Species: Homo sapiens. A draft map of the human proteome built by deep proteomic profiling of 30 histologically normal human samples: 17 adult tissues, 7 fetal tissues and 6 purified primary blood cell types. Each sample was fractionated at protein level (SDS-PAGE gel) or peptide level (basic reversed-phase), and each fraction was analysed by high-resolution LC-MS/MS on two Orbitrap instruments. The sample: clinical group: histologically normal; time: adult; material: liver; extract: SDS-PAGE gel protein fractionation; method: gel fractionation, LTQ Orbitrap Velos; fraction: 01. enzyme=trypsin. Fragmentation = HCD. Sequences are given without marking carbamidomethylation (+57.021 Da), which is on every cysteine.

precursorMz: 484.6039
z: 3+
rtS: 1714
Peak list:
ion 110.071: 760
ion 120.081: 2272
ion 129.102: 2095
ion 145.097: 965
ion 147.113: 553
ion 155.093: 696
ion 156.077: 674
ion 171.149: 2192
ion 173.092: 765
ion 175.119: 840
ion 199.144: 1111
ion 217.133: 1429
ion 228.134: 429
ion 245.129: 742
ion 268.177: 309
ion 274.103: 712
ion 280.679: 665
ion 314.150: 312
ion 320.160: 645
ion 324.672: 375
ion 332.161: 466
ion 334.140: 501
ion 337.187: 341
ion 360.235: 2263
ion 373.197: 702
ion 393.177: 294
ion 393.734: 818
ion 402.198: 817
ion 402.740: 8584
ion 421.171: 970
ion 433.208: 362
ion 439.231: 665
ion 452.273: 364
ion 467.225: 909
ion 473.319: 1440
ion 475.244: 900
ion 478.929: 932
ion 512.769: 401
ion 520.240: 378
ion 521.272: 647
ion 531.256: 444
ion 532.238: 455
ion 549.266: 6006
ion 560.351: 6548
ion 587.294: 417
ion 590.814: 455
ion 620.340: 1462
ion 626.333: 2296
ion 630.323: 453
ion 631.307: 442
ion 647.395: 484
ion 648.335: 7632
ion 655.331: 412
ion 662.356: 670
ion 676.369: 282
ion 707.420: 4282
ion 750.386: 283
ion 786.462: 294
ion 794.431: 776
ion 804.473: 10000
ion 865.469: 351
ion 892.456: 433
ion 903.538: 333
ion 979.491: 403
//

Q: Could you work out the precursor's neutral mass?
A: Multiplying (m/z − 1.00728) by 3 gives a neutral mass of 1450.790 Da.

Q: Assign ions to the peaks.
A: y1 175.12 | y3 360.24 | y4 473.32 | y5 560.35 | y5²⁺ 280.68 | y6 707.42 | y7 804.47 | y7²⁺ 402.74 | y8 903.54 | y8²⁺ 452.27 | y12²⁺ 662.36 | b4 402.20 | b5 549.27 | b6 648.34 | b6²⁺ 324.67 | b7²⁺ 373.20 | b8 892.46 | b9 979.49 | y7-H2O 786.46 | y7-H2O²⁺ 393.73 | b5-H2O 531.26 | b5-NH3 532.24 | b6-H2O 630.32 | b6-NH3 631.31 | a5 521.27 | a6 620.34 | precursor-NH3³⁺ 478.93 | int PF-CO 217.13 | int PF 245.13 | int SDA 274.10 | int PFS-H2O 314.15 | int PFS 332.16 | int DAF 334.14 | int SDAF 421.17 | int DAFV 433.21 | immonium F 120.08

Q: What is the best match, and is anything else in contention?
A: KSDAFVPFSIGKR, probability 0.99